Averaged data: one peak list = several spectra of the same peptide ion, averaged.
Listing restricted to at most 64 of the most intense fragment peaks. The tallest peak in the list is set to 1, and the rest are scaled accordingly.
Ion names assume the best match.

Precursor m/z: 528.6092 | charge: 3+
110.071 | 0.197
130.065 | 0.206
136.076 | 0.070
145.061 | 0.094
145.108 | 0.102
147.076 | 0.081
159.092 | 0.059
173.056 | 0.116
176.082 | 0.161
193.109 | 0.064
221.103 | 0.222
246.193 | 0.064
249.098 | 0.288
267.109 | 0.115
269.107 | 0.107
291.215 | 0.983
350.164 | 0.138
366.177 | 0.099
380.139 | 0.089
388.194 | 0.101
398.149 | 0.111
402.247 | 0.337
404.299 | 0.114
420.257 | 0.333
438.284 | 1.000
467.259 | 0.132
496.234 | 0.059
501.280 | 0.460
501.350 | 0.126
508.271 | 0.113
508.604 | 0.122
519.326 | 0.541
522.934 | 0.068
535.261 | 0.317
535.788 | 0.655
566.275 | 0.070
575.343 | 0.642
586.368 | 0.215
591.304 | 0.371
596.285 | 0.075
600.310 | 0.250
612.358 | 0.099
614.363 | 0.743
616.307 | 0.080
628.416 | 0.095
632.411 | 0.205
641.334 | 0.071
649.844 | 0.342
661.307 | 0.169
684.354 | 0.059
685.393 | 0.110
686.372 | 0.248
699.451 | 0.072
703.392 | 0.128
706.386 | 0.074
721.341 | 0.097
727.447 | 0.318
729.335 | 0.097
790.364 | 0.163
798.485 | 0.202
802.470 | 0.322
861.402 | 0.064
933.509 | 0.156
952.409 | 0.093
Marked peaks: 291.215 is y1 +K[+144.1021]; 420.257 is y2 +E; 519.326 is y3 +V; 632.411 is y4 +L; 388.194 is b2 +[+144.1021]-NE; 535.261 is b3 +F; 721.341 is b4 +W; 952.409 is b6 +C[+57.0215]A; 402.247 is y2-18; 522.934 is parent-17^3+; 159.092 is imm(W); 145.108 is tag ion
Ranked matches:
- [+144.1021]-NEFWC[+57.0215]ALVEK[+144.1021] (very high)
PTMs: an iTRAQ 4-plex tag on the N-terminus, carbamidomethylation on C5 and an iTRAQ 4-plex tag on K10

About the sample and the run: Sampled organism(s): Plasmodium falciparum. Acquired with HCD fragmentation.